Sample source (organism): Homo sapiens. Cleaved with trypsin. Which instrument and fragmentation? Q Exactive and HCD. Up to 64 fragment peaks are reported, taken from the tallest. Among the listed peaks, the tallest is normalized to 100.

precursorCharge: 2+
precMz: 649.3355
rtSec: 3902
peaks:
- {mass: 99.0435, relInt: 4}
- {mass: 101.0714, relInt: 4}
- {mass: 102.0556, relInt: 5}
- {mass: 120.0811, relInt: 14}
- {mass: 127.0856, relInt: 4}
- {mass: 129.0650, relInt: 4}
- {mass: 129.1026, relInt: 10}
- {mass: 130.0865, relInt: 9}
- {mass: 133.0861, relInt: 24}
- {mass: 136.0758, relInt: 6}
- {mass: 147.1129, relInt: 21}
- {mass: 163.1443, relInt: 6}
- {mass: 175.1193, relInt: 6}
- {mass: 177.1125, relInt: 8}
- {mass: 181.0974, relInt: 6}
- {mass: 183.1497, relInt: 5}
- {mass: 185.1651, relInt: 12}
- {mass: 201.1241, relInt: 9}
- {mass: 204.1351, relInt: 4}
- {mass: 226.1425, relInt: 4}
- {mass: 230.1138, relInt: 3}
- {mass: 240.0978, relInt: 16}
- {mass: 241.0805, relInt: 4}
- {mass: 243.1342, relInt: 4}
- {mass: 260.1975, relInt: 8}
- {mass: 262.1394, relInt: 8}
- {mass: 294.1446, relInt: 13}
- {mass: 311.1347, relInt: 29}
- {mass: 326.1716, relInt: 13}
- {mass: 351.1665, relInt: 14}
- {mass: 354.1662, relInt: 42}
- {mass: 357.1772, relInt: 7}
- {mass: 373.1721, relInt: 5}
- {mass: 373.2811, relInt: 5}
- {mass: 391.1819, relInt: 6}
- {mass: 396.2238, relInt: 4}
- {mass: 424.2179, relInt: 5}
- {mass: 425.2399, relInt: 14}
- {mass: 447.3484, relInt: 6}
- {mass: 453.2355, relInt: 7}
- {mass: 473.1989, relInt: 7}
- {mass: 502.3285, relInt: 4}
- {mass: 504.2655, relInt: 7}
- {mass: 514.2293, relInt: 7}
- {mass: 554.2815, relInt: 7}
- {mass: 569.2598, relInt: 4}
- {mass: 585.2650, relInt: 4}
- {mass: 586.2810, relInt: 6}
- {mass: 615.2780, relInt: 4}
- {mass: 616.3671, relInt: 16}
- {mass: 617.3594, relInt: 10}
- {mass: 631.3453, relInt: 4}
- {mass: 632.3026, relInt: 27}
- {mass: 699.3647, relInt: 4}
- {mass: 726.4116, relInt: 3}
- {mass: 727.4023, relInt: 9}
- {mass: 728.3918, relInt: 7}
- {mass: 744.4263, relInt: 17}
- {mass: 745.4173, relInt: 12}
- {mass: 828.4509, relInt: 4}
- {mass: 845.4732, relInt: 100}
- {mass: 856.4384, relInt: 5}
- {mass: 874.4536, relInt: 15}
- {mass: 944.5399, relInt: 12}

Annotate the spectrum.
m/z 101.0714: immonium Q
m/z 102.0556: immonium E
m/z 129.1026: y1-H2O
m/z 130.0865: y1-NH3
m/z 147.1129: y1
m/z 240.0978: b2
m/z 262.1394: y2
m/z 311.1347: b3
m/z 373.1721: y3-H2O
m/z 391.1819: y3
m/z 396.2238: a4
m/z 424.2179: b4
m/z 504.2655: y4
m/z 727.4023: y6-H2O
m/z 856.4384: y7-H2O
m/z 874.4536: y7

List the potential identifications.
(-17.03)-QQALEQLLEDK
Assignment confidence: 99%

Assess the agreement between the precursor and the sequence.
We calculate m/z 649.3353, so the error is +0.2 ppm.

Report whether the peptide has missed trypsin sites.
The peptide contains none.

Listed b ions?
b2, b3 and b4.